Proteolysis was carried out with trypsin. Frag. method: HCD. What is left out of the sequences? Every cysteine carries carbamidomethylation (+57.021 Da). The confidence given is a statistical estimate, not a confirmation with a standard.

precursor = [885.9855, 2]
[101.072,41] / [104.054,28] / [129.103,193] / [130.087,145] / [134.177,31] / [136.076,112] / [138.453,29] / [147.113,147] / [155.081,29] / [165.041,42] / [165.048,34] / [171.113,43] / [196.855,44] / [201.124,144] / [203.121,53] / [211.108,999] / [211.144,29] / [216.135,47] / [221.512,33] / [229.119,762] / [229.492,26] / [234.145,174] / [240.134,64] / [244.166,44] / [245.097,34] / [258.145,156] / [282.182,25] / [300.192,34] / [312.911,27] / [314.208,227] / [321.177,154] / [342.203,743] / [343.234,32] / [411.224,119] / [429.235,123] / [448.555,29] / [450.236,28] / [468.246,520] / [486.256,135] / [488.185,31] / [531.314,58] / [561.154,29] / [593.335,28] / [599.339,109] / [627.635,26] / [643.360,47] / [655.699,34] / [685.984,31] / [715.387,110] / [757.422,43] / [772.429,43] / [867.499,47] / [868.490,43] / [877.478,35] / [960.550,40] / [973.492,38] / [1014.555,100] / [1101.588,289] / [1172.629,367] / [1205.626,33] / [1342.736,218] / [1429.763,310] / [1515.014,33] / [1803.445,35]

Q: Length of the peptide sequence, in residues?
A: Its length is 17 residues.

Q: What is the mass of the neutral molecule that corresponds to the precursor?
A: 1769.956 Da. Working: subtract the proton mass 1.00728 from the m/z, then multiply by 2.

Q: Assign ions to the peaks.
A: 147.11 -> y1; 234.15 -> y2; 321.18 -> y3; 531.31 -> y5; 1014.56 -> y9; 1101.59 -> y10; 1172.63 -> y11; 643.36 -> y12(2+); 1342.74 -> y13; 1429.76 -> y14; 715.39 -> y14(2+); 229.12 -> b2; 342.20 -> b3; 429.24 -> b4; 486.26 -> b5; 599.34 -> b6; 129.10 -> y1-H2O; 130.09 -> y1-NH3; 216.14 -> y2-H2O; 867.50 -> y8-H2O; 868.49 -> y8-NH3; 211.11 -> b2-H2O; 411.22 -> b4-H2O; 468.25 -> b5-H2O; 201.12 -> a2; 314.21 -> a3; 877.48 -> parent-NH3(2+); 171.11 -> GL internal; 211.14 -> PL internal; 240.13 -> LSG-H2O internal; 258.15 -> LSG internal; 282.18 -> VLS-H2O internal; 300.19 -> VLS internal

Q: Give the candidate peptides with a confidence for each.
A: (ac)-SVLSGLASEPRTPLSSK (99%)

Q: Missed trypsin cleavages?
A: No cut occurred after R11, so the count is 1.

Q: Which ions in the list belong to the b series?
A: b2, b3, b4, b5 and b6.

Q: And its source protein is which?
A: Transforming growth factor beta regulator 1 (Tbrg1, Q3UB74), residues 2 to 18 (other genes whose proteins hold it: 1).

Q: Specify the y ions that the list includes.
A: y1, y2, y3, y5, y9, y10, y11, y12, y13 and y14.